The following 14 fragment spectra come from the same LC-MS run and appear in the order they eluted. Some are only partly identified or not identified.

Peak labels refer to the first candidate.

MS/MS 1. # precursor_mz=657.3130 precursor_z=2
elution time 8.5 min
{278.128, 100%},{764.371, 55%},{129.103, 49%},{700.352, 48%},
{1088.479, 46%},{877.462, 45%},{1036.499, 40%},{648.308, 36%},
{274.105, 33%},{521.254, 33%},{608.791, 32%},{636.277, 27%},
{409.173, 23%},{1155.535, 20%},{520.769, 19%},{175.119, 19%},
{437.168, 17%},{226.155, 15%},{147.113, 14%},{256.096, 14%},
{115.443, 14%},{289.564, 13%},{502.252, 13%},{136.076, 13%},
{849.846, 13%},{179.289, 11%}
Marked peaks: {"y1+": 175.119, "y2+": 278.128, "y4+": 521.254, "y5+": 636.277, "y6+": 764.371, "y7+": 877.462, "y8++": 520.769, "y9+": 1155.535, "b3+": 274.105, "b4+": 437.168, "b9+": 1036.499, "b3-H2O+": 256.096, "a4+": 409.173, "precursor-H2O++": 648.308, "Imm-Y": 136.076}
Peptide call: ASDYIKDKDCR (confidence 0.90)

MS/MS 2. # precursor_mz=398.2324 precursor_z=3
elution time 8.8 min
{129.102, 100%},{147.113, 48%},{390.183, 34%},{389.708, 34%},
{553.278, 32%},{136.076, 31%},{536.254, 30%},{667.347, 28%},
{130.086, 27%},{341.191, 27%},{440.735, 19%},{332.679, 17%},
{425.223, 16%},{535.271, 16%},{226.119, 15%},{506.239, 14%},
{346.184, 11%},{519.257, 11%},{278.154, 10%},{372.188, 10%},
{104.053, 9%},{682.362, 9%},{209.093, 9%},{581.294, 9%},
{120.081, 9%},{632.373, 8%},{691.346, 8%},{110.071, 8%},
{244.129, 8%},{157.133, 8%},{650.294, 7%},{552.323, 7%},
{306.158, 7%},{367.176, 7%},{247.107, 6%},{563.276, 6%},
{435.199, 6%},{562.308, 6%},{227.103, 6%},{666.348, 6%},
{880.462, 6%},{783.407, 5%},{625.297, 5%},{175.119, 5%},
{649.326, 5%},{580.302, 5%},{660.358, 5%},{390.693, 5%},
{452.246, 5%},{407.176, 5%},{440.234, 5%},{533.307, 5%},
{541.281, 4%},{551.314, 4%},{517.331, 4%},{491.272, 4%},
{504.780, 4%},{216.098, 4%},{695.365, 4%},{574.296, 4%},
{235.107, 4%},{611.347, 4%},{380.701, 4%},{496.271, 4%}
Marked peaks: {"y1+": 175.119, "y3+": 440.234, "y5+": 682.362, "y6+": 783.407, "y7+": 880.462, "y7++": 440.735, "y8++": 504.780, "y5-H2O++": 332.679, "y8-NH3++": 496.271, "y9-H2O++": 552.323, "a2+": 157.133, "Imm-H": 110.071}
Peptide call: ALKPTELHQR (confidence 0.90)

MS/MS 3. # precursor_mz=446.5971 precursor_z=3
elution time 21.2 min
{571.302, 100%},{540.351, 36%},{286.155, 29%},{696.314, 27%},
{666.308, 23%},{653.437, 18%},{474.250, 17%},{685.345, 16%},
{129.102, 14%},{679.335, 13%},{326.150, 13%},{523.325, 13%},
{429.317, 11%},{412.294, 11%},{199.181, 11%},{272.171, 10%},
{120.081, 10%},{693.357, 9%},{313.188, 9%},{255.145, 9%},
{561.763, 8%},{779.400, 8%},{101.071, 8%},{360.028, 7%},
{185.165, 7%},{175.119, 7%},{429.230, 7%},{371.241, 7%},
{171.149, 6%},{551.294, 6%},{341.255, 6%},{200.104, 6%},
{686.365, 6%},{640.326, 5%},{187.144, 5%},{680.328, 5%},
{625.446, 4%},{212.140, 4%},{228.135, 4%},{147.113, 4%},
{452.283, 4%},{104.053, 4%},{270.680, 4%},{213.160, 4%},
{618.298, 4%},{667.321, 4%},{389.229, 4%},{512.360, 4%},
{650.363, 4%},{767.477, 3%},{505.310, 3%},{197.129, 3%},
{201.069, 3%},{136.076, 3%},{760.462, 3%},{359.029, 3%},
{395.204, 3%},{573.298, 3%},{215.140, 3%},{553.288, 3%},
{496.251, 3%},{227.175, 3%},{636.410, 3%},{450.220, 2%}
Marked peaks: {"y1+": 175.119, "y2+": 272.171, "y3+": 371.241, "y4+": 474.250, "y5+": 571.302, "y5++": 286.155, "y6+": 685.345, "b3+": 341.255, "b4+": 412.294, "b5+": 540.351, "b5++": 270.680, "b6+": 653.437, "b7+": 767.477, "y2-NH3+": 255.145, "b5-NH3+": 523.325, "b6-NH3+": 636.410, "a5+": 512.360, "VI-CO internal": 185.165, "VP internal": 197.129, "AQ internal": 200.104, "PC internal": 201.069, "VI internal": 213.160, "IN internal": 228.135, "IAQ internal": 313.188, "Imm-Q": 101.071}
Peptide call: KVIAQINPCVPR (confidence 0.90)

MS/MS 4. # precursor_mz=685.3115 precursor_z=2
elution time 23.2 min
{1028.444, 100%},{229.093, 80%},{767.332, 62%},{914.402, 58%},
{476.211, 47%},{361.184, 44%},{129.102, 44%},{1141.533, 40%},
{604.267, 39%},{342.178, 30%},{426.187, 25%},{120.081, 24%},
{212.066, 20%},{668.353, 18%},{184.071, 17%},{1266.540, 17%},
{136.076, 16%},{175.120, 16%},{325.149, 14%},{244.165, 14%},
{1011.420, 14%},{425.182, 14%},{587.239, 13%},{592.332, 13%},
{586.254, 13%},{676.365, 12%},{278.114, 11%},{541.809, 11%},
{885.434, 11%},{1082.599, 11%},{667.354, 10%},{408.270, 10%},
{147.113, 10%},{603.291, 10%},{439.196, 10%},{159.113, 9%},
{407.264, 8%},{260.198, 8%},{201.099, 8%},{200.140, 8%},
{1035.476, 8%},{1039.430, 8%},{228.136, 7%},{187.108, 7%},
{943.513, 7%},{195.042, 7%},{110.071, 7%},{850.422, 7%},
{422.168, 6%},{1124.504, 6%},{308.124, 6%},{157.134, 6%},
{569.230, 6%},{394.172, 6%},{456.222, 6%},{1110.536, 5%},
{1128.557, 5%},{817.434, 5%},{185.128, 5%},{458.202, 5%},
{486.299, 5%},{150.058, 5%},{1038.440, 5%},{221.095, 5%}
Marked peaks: {"y1+": 175.120, "y3+": 361.184, "y4+": 476.211, "y5+": 604.267, "y6+": 767.332, "y7+": 914.402, "y8+": 1028.444, "y9+": 1141.533, "b2+": 229.093, "b3+": 342.178, "b4+": 456.222, "b5+": 603.291, "y4-H2O+": 458.202, "y5-NH3+": 587.239, "y8-NH3+": 1011.420, "y9-NH3+": 1124.504, "b2-NH3+": 212.066, "b3-NH3+": 325.149, "b4-NH3+": 439.196, "a2+": 201.099, "NL-CO internal": 200.140, "NL internal": 228.136, "NFY internal": 425.182, "Imm-F": 120.081, "Imm-Y": 136.076}
Peptide call: NNLNFYQN[Deamidated]GER (confidence 0.99)

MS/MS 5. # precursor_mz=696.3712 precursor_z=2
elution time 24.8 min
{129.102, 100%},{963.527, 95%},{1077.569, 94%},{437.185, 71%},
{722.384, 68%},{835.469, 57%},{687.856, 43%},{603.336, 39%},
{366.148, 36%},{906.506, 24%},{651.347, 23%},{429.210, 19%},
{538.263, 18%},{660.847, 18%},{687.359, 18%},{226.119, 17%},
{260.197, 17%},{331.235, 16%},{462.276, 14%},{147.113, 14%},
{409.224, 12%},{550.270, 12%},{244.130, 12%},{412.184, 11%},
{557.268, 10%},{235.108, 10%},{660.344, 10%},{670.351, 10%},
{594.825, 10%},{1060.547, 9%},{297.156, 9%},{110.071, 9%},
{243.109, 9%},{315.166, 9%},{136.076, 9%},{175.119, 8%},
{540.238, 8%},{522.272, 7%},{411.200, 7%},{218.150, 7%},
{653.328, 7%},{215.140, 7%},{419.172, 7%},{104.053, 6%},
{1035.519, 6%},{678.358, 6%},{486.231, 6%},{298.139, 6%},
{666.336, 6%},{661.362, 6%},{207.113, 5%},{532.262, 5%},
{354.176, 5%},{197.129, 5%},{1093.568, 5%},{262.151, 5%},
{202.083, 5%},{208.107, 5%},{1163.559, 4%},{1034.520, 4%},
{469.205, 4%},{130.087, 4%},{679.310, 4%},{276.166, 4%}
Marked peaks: {"y1+": 175.119, "y2+": 262.151, "y3+": 409.224, "y4+": 538.263, "y5+": 651.347, "y6+": 722.384, "y7+": 835.469, "y8+": 906.506, "y9+": 963.527, "y10+": 1077.569, "y11++": 603.336, "y12++": 660.847, "b3+": 315.166, "b4+": 429.210, "b5+": 486.231, "b6+": 557.268, "b7+": 670.351, "y10-NH3+": 1060.547, "y11-NH3++": 594.825, "b3-H2O+": 297.156, "b3-NH3+": 298.139, "b4-H2O+": 411.200, "b4-NH3+": 412.184, "b5-NH3+": 469.205, "b6-NH3+": 540.238, "b7-NH3+": 653.328, "precursor-H2O++": 687.359, "precursor-NH3++": 687.856, "FS-CO internal": 207.113, "FS internal": 235.108, "NGA internal": 243.109, "DK internal": 244.130}
Peptide call: ADKNGAIALEFSR (confidence 0.99)

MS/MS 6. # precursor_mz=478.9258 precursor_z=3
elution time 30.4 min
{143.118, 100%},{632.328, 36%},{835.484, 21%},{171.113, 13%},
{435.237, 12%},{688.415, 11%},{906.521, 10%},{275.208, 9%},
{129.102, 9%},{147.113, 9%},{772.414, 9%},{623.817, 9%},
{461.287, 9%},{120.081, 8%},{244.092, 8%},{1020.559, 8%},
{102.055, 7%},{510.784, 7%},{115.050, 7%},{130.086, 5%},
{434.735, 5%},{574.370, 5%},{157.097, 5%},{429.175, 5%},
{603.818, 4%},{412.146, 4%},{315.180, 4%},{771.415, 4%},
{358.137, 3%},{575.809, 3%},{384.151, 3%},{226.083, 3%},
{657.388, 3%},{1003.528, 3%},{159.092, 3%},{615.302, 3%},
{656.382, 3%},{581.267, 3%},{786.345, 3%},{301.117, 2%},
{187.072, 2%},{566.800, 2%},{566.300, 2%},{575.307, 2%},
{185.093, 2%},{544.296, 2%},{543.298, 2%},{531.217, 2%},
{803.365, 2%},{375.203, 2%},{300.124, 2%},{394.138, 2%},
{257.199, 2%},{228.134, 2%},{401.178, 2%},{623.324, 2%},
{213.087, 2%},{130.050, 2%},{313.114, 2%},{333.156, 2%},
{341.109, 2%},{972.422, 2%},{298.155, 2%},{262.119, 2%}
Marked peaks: {"y1+": 147.113, "y2+": 275.208, "y3+": 461.287, "y4+": 574.370, "y5+": 688.415, "y6+": 835.484, "y7+": 906.521, "y8+": 1020.559, "y8++": 510.784, "y9++": 575.307, "y10++": 603.818, "y11++": 632.328, "b2+": 171.113, "b3+": 228.134, "y1-H2O+": 129.102, "y1-NH3+": 130.086, "y2-H2O+": 257.199, "y8-NH3+": 1003.528, "y9-H2O++": 566.300, "y11-H2O++": 623.324, "y11-NH3++": 623.817, "b7-H2O+": 581.267, "a2+": 143.118, "GG internal": 115.050, "GE internal": 187.072, "EN-H2O internal": 226.083, "EN internal": 244.092, "FN internal": 262.119, "GEN internal": 301.117, "WK internal": 315.180, "NAF internal": 333.156, "GGEN internal": 358.137, "FNL internal": 375.203, "Imm-E": 102.055, "Imm-F": 120.081, "Imm-W": 159.092, "y9-H2O++ iso1": 566.800, "y9++ iso1": 575.809}
Peptide call: GIGGENAFNLWKK via the M+1 peak (confidence 0.99)

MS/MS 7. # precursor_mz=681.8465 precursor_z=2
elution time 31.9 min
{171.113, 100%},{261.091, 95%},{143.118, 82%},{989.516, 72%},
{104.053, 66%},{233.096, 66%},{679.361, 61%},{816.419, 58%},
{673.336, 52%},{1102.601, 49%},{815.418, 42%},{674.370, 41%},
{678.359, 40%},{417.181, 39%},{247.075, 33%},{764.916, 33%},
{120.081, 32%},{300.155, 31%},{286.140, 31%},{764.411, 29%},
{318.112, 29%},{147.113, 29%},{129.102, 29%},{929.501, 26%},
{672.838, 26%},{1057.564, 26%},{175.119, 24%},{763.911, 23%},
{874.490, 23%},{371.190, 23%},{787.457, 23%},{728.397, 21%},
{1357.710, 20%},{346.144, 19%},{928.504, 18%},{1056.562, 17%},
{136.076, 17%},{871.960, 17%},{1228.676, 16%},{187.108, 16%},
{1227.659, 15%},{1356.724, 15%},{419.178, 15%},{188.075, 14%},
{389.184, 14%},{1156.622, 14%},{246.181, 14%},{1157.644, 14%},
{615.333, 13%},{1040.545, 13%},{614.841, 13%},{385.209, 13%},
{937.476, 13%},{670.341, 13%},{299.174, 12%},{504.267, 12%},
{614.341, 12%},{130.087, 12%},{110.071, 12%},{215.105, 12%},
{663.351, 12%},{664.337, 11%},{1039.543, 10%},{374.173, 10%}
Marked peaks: {"y1+": 147.113, "y4+": 504.267, "y6+": 674.370, "y7+": 787.457, "y8+": 874.490, "y9+": 989.516, "y10+": 1102.601, "b2+": 261.091, "b3+": 374.173, "y1-H2O+": 129.102, "y1-NH3+": 130.087, "a2+": 233.096, "precursor-H2O++": 672.838, "precursor-NH3++": 673.336, "GLE internal": 300.155, "Imm-M": 104.053}
Peptide call: MELN[Deamidated]SIGLEVEK (confidence 0.98)

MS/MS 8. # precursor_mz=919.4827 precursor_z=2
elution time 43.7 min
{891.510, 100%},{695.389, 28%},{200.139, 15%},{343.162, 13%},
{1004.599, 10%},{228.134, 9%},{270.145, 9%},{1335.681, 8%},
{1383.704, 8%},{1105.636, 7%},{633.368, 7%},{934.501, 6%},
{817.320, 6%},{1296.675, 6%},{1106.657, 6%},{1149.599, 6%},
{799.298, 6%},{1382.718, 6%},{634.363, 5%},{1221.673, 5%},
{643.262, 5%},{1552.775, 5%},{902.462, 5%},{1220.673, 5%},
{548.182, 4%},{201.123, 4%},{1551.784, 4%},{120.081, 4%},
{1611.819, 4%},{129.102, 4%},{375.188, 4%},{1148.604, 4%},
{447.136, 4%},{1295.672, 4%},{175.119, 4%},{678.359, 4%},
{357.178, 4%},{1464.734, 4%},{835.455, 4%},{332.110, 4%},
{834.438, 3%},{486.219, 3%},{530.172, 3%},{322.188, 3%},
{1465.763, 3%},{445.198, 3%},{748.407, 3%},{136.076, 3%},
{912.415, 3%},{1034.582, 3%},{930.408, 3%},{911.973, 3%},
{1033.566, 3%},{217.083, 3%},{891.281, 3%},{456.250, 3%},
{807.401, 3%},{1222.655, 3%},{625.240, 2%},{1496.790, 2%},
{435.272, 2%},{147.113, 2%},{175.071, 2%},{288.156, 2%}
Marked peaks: {"y1+": 147.113, "y5+": 633.368, "y6+": 748.407, "y8+": 934.501, "y9+": 1033.566, "y10+": 1148.604, "y11+": 1295.672, "y12+": 1382.718, "b2+": 228.134, "b3+": 343.162, "b4+": 456.250, "y1-H2O+": 129.102, "a2+": 200.139, "Imm-F": 120.081}
Peptide call: NIDLSFDVVSN[Deamidated]PEFLK (confidence 0.35); or NIDLSFDVVSNPEFLK via the M+1 peak (confidence 0.25)
A deamidated peptide is hard to tell from a heavier isotope of the unmodified one.

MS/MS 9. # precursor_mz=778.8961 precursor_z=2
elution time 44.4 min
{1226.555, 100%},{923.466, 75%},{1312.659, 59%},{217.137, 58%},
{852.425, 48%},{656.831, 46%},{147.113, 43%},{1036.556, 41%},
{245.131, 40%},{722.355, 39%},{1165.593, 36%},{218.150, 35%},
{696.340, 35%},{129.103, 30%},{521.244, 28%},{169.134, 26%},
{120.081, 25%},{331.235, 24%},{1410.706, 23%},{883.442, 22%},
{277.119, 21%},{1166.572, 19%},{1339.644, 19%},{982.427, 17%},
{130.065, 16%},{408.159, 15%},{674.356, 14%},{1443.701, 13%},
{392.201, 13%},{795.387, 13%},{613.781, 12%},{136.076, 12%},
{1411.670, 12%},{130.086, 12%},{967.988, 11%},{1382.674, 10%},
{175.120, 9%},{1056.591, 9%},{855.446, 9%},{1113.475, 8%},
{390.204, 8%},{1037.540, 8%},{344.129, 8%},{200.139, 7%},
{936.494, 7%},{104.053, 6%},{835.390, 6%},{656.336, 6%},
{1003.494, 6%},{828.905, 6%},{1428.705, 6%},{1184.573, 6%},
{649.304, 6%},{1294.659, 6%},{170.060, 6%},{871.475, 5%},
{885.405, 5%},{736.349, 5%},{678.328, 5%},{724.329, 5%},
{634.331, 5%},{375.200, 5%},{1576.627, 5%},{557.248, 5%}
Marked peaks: {"y1+": 147.113, "y2+": 218.150, "y3+": 331.235, "y6+": 696.340, "y8+": 852.425, "y9+": 923.466, "y10+": 1036.556, "y11+": 1165.593, "y12+": 1312.659, "y12++": 656.831, "y13+": 1443.701, "y13++": 722.355, "b2+": 245.131, "b3+": 392.201, "b4+": 521.244, "b5+": 634.331, "b11+": 1226.555, "b12+": 1339.644, "y1-H2O+": 129.103, "y1-NH3+": 130.086, "y2-H2O+": 200.139, "y6-H2O+": 678.328, "y12-H2O+": 1294.659, "a2+": 217.137, "FE internal": 277.119, "FEI internal": 390.204, "MFE internal": 408.159, "Imm-M": 104.053, "Imm-F": 120.081}
Peptide call: IMFEIAGVPMDIAK plus a sodium ion in place of a proton (+21.982 Da), site not determined (confidence 0.90)

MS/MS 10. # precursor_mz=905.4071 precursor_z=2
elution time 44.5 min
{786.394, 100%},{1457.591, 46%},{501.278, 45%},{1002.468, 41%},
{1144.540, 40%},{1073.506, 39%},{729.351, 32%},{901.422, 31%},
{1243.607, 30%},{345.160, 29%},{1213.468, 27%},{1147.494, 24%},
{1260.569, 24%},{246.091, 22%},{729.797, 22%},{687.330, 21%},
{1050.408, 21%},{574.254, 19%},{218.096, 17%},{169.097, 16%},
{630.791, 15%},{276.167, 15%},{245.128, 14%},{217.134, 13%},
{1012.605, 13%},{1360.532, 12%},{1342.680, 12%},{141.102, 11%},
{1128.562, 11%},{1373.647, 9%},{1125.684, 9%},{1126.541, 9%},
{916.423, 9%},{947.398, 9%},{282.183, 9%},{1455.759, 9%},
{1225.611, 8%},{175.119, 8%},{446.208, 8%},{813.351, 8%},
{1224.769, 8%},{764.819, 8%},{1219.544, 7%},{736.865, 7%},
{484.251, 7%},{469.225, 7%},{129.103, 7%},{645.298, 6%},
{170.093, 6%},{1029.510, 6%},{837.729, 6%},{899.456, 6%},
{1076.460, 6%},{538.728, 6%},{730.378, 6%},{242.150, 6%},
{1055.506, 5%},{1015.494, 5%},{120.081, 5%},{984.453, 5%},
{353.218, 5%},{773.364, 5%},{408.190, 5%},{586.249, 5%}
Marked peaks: {"y1+": 175.119, "y3+": 469.225, "y7+": 947.398, "y8+": 1050.408, "y9+": 1213.468, "y10+": 1360.532, "y11+": 1457.591, "y12++": 764.819, "y13++": 813.351, "b3+": 282.183, "b4+": 353.218, "Imm-F": 120.081}
Peptide call: LAPAPFYCSFEDMYR (confidence 0.90)

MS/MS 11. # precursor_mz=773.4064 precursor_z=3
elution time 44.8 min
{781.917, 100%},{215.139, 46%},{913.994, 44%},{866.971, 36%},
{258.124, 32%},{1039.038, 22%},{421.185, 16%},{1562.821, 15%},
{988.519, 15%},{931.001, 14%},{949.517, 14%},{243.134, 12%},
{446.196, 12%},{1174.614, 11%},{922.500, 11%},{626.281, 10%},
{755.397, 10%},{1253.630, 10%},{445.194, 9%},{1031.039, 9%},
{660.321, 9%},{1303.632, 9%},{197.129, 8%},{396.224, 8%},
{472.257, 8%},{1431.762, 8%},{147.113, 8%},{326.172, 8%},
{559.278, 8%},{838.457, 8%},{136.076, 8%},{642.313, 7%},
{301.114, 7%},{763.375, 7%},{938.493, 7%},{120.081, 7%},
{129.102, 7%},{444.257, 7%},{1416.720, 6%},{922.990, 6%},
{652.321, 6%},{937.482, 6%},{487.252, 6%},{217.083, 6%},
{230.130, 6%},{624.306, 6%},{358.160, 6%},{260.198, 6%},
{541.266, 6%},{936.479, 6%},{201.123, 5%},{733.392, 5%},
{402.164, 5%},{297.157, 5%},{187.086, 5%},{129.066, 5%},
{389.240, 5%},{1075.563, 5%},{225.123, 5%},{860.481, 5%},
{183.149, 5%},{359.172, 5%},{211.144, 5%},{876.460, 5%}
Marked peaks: {"y1+": 147.113, "y6+": 763.375, "y7+": 876.460, "y9+": 1075.563, "y10+": 1174.614, "y13+": 1431.762, "y18++": 913.994, "y19++": 949.517, "y20++": 1031.039, "b2+": 258.124, "b3+": 421.185, "y1-H2O+": 129.102, "a2+": 230.130, "APGA internal": 297.157, "IAC[+71.0371] internal": 359.172, "PGAAV internal": 396.224, "Imm-Y": 136.076}
Peptide call: AWYAPGAAVSGLVQAIAC[+71.0371]DQKK (confidence 0.90)

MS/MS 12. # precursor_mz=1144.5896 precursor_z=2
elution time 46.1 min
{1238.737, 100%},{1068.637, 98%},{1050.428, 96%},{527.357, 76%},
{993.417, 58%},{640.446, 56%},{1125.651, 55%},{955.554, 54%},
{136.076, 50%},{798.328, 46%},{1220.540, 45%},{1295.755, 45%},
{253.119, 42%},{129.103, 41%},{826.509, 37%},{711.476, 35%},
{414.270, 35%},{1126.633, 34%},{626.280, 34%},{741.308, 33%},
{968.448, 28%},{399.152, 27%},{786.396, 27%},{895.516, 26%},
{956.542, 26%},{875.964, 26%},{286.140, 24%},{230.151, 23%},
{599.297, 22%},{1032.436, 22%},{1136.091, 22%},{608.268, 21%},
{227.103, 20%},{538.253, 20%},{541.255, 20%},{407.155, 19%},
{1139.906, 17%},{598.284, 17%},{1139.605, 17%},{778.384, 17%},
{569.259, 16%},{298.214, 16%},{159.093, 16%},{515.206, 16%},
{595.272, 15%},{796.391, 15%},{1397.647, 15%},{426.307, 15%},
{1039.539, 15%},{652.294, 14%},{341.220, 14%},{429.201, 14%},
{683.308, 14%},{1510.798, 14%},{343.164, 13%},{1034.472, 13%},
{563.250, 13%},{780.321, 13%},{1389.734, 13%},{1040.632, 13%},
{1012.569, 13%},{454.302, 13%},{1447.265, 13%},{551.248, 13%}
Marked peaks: {"y2+": 253.119, "y5+": 538.253, "y6+": 595.272, "y7+": 652.294, "y10+": 993.417, "y11+": 1050.428, "y13+": 1220.540, "b2+": 230.151, "b4+": 414.270, "b5+": 527.357, "b6+": 640.446, "b7+": 711.476, "b8+": 826.509, "b9+": 955.554, "b10+": 1068.637, "b11+": 1125.651, "b12+": 1238.737, "b13+": 1295.755, "b18++": 875.964, "y4-H2O+": 407.155, "y11-H2O+": 1032.436, "a10+": 1040.632, "precursor-NH3++": 1136.091, "PE internal": 227.103, "IGD internal": 286.140, "LAI internal": 298.214, "LGLG internal": 341.220, "DGGI internal": 343.164, "GPED internal": 399.152, "KLAI internal": 426.307, "LADE internal": 429.201, "PEDGGI internal": 569.259, "Imm-Y": 136.076}
Peptide call: TKLAILADELGLGPEDGGIGDYA (confidence 0.99)

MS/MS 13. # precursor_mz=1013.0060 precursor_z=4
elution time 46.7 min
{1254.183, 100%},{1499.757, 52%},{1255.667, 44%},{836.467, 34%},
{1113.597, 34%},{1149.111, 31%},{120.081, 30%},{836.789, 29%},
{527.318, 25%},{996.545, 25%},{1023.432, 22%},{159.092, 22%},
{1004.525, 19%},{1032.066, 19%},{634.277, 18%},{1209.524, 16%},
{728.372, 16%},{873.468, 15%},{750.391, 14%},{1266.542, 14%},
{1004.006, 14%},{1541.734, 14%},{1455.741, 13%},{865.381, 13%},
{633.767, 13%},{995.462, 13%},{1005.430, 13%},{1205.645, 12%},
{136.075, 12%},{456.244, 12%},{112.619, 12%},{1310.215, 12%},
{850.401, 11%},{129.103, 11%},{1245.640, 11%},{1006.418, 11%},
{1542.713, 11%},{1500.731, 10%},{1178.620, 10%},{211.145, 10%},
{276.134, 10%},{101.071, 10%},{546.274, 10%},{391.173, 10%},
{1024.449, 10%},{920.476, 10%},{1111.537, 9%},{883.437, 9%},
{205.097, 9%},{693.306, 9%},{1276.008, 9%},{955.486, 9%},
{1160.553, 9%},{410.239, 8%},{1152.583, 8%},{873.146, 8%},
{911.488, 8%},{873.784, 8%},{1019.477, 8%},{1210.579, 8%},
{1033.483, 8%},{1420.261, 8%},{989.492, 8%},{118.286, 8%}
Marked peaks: {"y7+": 836.467, "y16++": 911.488, "y18++": 996.545, "y19++": 1032.066, "y20++": 1113.597, "y21++": 1149.111, "y22++": 1205.645, "y23++": 1254.183, "y26++": 1420.261, "b7+": 865.381, "b9+": 1023.432, "b10+": 1209.524, "b11+": 1266.542, "b11++": 633.767, "y1-H2O+": 129.103, "y9-H2O+": 1004.525, "b4-NH3+": 391.173, "b9-H2O+": 1005.430, "b9-NH3+": 1006.418, "a1+": 101.071, "GF internal": 205.097, "PL internal": 211.145, "FQ internal": 276.134, "QPLA internal": 410.239, "Imm-F": 120.081, "Imm-Y": 136.075, "Imm-W": 159.092}
Peptide call: QAAHYYMSAWGFQPLAYAGLETGLKDRVSYVIEQGK via the M+1 peak (confidence 0.75); or QAAHYYMSAWGFQ[Deamidated]PLAYAGLETGLKDRVSYVIEQGK (confidence 0.10)
A deamidated peptide is hard to tell from a heavier isotope of the unmodified one.

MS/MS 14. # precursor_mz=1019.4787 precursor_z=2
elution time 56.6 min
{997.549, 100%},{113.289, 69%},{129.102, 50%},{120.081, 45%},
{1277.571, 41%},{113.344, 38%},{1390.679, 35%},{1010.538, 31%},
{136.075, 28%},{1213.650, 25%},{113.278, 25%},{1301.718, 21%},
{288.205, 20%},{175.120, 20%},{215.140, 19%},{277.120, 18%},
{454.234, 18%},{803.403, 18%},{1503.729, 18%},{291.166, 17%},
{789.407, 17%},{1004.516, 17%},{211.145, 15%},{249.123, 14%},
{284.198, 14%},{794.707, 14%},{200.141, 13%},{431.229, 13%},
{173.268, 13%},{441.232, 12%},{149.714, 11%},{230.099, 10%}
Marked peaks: {"y3+": 291.166, "y4+": 454.234, "y7+": 803.403, "y11+": 1277.571, "y12+": 1390.679, "y13+": 1503.729, "b2+": 277.120, "y1-H2O+": 129.102, "a2+": 249.123, "Imm-F": 120.081, "Imm-Y": 136.075}
Peptide call: FENGSLLDDLMSYVYSGK (confidence 0.90)

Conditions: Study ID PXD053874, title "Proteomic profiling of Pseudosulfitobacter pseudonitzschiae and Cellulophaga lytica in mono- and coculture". Species in the dataset: Cellulophaga lytica and Pseudosulfitobacter pseudonitzschiae. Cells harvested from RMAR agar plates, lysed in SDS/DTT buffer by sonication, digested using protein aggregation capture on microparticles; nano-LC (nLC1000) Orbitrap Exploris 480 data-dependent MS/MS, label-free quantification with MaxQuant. Sample conditions: material: cells from agar colonies; medium: RMAR agar (1.2% agar). Proteins were cut into peptides with trypsin. Instrument: Orbitrap Exploris 480 (fragmentation by HCD).